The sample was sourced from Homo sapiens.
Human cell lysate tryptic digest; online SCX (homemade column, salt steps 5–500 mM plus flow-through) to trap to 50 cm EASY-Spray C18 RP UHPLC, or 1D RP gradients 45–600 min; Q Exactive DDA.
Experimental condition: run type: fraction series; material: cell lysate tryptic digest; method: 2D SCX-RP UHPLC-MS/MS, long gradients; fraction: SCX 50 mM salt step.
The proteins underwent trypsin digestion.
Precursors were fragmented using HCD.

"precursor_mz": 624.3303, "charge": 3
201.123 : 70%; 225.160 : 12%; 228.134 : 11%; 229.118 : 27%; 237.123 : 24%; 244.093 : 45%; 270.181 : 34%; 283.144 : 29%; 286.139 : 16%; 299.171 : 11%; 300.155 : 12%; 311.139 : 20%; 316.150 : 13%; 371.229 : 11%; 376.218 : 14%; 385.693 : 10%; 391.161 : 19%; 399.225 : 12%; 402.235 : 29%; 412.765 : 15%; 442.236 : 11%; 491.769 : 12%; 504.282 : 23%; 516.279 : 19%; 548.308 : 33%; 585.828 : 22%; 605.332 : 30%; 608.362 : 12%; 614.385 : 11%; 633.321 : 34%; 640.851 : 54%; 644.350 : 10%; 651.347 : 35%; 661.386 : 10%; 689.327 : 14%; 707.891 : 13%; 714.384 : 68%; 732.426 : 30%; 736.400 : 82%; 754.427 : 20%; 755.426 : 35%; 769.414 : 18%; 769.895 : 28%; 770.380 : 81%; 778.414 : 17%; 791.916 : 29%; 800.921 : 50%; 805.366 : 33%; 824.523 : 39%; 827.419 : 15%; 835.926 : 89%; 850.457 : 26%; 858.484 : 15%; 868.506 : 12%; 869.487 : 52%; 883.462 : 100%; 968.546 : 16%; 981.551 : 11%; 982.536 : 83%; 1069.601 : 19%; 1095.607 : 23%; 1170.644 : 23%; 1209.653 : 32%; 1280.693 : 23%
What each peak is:
ion	m/z
b2	201.123
int(NL)	228.134
int(ID)	229.118
int(DQ)	244.093
int(ANL)	299.171
b3	316.150
y6^2	385.693
int(DQF)	391.161
y7^2	442.236
y8^2	491.769
y4	504.282
y9^2	548.308
y10^2	605.332
y5	633.321
y11^2	640.851
y12^2	714.384
y13-H2O^2	769.414
y13-NH3^2	769.895
y6	770.380
y13^2	778.414
y14-NH3^2	827.419
y14^2	835.926
y7	883.462
y8	982.536
y9	1095.607
y10	1209.653
y11	1280.693
Top hit: SIDQFANLVLHQ(+0.98)TVER
Match confidence: very high, 99%
Elemental formula: C82H131N23O27; Theoretical neutral mass: 1869.9585 Da; Precursor mass error: +5.7 ppm; From protein: U6 snRNA-associated Sm-like protein LSm1 (LSM1, O15116); Observed mass: 1869.969 Da; Residues whose order the peaks leave open: S1-I2, T13-R16